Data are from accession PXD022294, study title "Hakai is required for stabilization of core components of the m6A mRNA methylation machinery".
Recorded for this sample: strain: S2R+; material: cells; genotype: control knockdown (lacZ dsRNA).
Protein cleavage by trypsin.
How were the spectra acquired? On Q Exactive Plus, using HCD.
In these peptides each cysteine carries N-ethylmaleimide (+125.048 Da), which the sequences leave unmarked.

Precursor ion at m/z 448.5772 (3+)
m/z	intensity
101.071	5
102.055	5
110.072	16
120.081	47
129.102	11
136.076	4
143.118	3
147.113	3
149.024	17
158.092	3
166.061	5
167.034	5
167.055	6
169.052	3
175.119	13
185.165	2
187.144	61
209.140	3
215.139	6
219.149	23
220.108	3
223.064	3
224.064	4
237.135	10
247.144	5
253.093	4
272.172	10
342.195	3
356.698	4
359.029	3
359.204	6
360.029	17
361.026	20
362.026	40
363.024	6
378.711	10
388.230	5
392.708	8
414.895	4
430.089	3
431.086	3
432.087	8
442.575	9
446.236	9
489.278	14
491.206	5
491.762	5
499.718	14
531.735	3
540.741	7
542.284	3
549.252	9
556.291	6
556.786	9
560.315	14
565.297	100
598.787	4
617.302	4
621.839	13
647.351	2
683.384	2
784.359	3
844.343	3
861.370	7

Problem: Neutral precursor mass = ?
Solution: 1342.710 Da. Working: subtract the proton mass 1.00728 from the m/z, then multiply by 3.

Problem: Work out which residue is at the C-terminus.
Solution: R = arginine.

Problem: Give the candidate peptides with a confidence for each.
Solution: TIFREHATNVR (99%)

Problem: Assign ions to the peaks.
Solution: imm E at 102.06, imm H at 110.07, imm F at 120.08, y1-NH3 at 158.09, y1 at 175.12, a2 at 187.14, b2 at 215.14, y3 at 388.23, b6²⁺ at 392.71, y10³⁺ at 414.90, precursor-H2O³⁺ at 442.58, y4 at 489.28, y8²⁺ at 491.76, y9-H2O²⁺ at 556.29, y9-NH3²⁺ at 556.79, y5 at 560.32, y9²⁺ at 565.30, y10²⁺ at 621.84, b5 at 647.35